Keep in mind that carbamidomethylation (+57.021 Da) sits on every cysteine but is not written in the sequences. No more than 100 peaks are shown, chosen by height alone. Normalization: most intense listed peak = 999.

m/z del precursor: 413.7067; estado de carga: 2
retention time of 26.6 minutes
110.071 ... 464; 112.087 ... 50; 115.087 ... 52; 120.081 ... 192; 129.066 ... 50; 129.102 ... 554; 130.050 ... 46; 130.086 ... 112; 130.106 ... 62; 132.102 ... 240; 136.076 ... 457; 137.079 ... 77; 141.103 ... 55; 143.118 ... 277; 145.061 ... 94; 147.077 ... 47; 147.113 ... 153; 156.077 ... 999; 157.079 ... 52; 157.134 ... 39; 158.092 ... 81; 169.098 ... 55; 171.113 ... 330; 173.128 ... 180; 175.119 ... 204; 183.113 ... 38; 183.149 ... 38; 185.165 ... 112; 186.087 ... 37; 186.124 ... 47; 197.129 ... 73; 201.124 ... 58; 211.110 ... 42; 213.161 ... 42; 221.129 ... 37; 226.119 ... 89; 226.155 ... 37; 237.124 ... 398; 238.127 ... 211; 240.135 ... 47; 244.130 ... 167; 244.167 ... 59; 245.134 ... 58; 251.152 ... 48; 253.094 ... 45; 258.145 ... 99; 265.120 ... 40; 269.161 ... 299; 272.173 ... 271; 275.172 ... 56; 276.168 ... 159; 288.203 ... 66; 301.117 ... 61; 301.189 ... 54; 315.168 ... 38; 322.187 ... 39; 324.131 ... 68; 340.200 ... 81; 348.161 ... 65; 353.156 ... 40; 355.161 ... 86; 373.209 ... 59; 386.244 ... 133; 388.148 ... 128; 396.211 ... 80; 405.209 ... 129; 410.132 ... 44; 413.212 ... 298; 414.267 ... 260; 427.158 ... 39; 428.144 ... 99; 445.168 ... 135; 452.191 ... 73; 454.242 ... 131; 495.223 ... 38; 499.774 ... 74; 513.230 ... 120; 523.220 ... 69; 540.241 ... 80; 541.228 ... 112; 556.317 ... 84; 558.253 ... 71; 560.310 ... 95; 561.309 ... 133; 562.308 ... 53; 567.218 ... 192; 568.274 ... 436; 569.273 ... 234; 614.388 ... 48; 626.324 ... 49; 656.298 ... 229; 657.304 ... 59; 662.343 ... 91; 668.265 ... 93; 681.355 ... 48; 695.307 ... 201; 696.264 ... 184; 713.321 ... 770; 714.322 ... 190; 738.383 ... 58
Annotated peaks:
156.08	y1
269.16	y2
340.20	y3
454.24	y4
656.30	y6
713.32	y7
171.11	b2
258.15	b3
558.25	b6
251.15	y2-H2O
322.19	y3-H2O
695.31	y7-H2O
348.16	y7-H2O++
240.14	b3-H2O
355.16	b4-H2O
540.24	b6-H2O
541.23	b6-NH3
143.12	a2
301.12	internal DNA
388.15	internal SDNA
110.07	imm H
157.08	y1 iso1
657.30	y6 iso1
714.32	y7 iso1
Match: LGSDNALH
Match confidence: firm, 99%
Alternative assignments: none close
Mods: none
Calculated monoisotopic mass: 825.3981 Da
Precursor error: +0.9 ppm
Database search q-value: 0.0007
Species: Danio rerio
Cleavage: one end was not made by the enzyme
Order not shown by the fragments: none

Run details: The biological source of the sample is Danio rerio. Zebrafish carrying CRISPR knockout alleles of naa80, the actin N-terminal acetyltransferase, were used to test whether Naa80 acetylates actins in vivo. Skeletal muscle, heart and gut from wild-type, heterozygous and homozygous (two allele) adult fish were analysed by shotgun proteomics to read actin N-terminal acetylation status. Sample conditions: material: gut; genotype: wild type. Proteins were subjected to digestion with trypsin. MS2 spectra: HCD, acquired on Orbitrap Exploris 480.